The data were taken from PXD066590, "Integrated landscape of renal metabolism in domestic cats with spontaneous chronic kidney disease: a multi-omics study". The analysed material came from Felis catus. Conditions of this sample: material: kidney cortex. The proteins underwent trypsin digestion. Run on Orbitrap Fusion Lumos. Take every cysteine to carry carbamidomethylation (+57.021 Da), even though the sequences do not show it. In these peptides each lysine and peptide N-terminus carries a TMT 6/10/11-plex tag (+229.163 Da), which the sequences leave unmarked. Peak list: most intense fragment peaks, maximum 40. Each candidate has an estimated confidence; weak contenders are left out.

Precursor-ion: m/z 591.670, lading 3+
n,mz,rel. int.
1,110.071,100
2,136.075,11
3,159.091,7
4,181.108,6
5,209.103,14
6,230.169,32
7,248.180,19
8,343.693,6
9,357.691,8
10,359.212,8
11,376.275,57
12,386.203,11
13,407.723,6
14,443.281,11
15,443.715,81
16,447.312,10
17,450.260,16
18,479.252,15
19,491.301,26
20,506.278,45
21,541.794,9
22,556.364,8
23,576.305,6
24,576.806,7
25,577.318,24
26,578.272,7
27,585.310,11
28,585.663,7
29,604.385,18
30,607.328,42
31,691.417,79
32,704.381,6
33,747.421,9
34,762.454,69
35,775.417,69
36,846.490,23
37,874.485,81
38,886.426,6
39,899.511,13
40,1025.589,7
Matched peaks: 376.275 y1 | 491.301 y2 | 604.385 y3 | 691.417 y4 | 762.454 y5 | 899.511 y6 | 450.260 y6^2 | 359.212 b1 | 506.278 b2 | 607.328 b3 | 704.381 b4 | 775.417 b5 | 874.485 b6 | 541.794 b8^2 | 585.310 b9^2 | 576.305 b9-H2O^2 | 747.421 a5 | 846.490 a6 | 585.663 p-H2O^3 | 181.108 int. HA-CO | 209.103 int. HA | 110.071 immonium H | 230.169 whole tag | 576.806 b9-H2O^2 M+1
Candidate: EFTPAVHASLDK
Probability correct: 99%
Modified residues: only the fixed ones
Calculated monoisotopic mass: 1771.9874 Da
Share of listed intensity explained: 76%
Bond coverage: 11 of 11
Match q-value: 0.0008
Precursor neutral mass: 1771.988 Da
Order not shown by the fragments: none